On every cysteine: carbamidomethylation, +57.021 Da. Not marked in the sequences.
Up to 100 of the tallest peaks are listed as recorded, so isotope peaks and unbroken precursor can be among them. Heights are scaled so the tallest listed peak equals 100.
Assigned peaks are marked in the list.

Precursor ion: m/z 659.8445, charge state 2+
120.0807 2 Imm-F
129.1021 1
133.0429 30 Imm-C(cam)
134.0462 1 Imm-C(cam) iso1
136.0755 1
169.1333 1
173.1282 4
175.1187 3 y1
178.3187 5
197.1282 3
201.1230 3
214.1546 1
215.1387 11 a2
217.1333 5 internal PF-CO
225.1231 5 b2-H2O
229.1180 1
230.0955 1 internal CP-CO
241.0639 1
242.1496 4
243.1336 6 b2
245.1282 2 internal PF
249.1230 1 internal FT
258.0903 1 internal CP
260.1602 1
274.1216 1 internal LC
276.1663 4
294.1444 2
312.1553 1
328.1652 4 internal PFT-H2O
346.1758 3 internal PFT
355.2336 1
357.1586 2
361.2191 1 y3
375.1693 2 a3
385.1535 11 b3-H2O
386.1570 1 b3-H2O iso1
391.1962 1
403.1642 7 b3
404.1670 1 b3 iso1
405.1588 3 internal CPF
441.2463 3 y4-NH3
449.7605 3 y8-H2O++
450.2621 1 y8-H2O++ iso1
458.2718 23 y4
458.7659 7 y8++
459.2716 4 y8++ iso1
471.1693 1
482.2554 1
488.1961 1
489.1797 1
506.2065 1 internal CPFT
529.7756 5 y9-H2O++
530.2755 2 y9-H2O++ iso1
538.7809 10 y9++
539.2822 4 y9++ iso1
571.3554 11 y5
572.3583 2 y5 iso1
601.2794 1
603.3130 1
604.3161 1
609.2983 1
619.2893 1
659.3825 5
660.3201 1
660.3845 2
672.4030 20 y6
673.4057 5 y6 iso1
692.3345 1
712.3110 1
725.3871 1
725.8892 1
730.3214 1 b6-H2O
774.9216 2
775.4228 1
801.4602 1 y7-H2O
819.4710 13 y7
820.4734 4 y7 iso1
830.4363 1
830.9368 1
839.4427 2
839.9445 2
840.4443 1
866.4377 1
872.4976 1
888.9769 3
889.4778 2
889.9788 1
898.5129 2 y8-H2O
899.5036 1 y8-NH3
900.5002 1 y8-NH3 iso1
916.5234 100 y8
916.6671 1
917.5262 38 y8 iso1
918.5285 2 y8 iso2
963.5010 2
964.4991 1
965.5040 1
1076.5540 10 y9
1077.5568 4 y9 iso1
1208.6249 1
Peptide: ELCPFTLPSVR [confident, 99%]
Monoisotopic mass: 1317.6751 Da
Mass error: -0.5 ppm
Explained intensity: 83%
Cleavages seen: 8 of 10
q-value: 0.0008
Observed mass: 1317.674 Da
Order taken from the database: E1-L2, S9-V10

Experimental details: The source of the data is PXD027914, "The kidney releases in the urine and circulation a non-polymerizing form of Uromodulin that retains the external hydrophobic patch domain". Sample details: organism: Homo sapiens; method: Orbitrap Fusion Lumos, trypsin digest, EThcD. The digest was prepared with trypsin. Fragment ions were generated by HCD.